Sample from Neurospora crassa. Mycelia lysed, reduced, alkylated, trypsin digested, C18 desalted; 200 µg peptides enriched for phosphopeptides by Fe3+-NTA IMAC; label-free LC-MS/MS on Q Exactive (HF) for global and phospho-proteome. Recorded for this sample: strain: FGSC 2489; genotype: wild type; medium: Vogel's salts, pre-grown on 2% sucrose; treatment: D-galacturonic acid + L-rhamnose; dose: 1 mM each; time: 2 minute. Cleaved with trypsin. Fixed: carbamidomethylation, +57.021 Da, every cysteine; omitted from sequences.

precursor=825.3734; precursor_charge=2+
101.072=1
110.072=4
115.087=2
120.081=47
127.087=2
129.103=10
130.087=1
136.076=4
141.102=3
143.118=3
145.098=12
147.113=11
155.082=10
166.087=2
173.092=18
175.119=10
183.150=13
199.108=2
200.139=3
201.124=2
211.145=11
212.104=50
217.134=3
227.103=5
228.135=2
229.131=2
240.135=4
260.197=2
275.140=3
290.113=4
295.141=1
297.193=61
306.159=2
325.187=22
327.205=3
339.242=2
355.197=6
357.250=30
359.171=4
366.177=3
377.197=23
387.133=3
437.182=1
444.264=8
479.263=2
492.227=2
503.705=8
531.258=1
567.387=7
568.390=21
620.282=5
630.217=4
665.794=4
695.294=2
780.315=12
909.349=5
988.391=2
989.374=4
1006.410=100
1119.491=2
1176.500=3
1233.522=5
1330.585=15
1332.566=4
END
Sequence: TAFPGGIPECGADAMR
Confidence: confident
Formula: C69H108N20O23S2
Calculated monoisotopic mass: 1648.7338 Da
Explained intensity: 65%
Backbone bonds with an ion: 13 of 15
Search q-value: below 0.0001
Residues whose order the peaks leave open: T1-A2, G11-A12
Fragment ions:
y1: 175.119
y2: 306.159
y3: 377.197
y4: 492.227
y6: 620.282
y7: 780.315
y8: 909.349
y9: 1006.410
y9++: 503.705
y10: 1119.491
y11: 1176.500
y12: 1233.522
y13: 1330.585
y13++: 665.794
b2: 173.092
b6: 531.258
y9-H2O: 988.391
y9-NH3: 989.374
b2-H2O: 155.082
a2: 145.098
int IP-CO: 183.150
int PE-CO: 199.108
int IP: 211.145
int PGG: 212.104
int PE: 227.103
int GGI: 228.135
int PGGI: 325.187
int FPGG: 359.171
int PEC: 387.133
int PECGAD: 630.217
immonium F: 120.081